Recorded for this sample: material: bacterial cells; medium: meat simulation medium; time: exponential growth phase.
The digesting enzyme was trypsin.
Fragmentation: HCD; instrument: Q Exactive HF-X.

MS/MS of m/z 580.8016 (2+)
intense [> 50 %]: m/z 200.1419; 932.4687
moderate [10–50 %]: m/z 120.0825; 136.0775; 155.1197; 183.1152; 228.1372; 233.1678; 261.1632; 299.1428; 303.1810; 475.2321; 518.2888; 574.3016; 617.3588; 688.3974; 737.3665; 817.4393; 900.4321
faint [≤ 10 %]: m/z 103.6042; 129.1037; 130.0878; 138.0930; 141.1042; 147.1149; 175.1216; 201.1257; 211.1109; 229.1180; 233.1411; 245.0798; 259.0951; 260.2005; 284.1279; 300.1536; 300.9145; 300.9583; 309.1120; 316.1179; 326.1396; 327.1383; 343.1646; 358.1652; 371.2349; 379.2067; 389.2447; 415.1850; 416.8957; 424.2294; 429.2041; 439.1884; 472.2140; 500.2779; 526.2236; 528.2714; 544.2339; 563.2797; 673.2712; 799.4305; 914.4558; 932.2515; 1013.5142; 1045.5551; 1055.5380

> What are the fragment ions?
{"y1 +R": 175.1216, "y3 +GA": 303.1810, "y5 +GD": 475.2321, "y6 +V": 574.3016, "y7 +Y": 737.3665, "y8 +Y": 900.4321, "y9 +L": 1013.5142, "b2 +FL": 261.1632, "b3 +Y": 424.2294, "a2": 233.1678, "F immonium": 120.0825, "Y immonium": 136.0775}

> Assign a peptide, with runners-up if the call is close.
FLYYVGDGAR, fairly confident
Looks chimeric with: NLDEAVEELK (2+), giving y1 147.1149, b2 228.1372, y2 260.2005, b3 343.1646, y3 389.2447, y4 518.2888, y5 617.3588, y6 688.3974, y7 817.4393, y8 932.4687, y9 1045.5551